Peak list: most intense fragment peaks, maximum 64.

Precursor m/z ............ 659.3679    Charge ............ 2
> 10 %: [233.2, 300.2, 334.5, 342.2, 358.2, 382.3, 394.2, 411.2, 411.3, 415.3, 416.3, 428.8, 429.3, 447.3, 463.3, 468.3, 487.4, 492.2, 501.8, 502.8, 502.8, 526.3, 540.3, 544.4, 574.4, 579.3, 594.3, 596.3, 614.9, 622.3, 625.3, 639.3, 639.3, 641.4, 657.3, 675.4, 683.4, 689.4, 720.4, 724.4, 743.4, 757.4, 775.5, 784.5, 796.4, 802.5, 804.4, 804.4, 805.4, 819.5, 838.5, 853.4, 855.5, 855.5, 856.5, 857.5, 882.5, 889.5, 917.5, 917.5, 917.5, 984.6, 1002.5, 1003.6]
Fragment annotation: 463.3 y4+ | 411.3 b4+ | 540.3 b5+ | 641.4 b6+ | 855.5 b8+ | 1002.5 b9+ | 724.4 b7-H2O+ | 984.6 b9-H2O+ | 856.5 b8+ iso1
Possible peptides:
1) VVDPETTLFLIA, likely

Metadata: Taxon: Saccharomyces cerevisiae. Conditions of this sample: strain: BY4741; material: isolated vacuoles; genotype: wild type; time: stationary phase. Enzymatic digestion was performed using trypsin. Fragment m/z values are accurate only to about 0.5.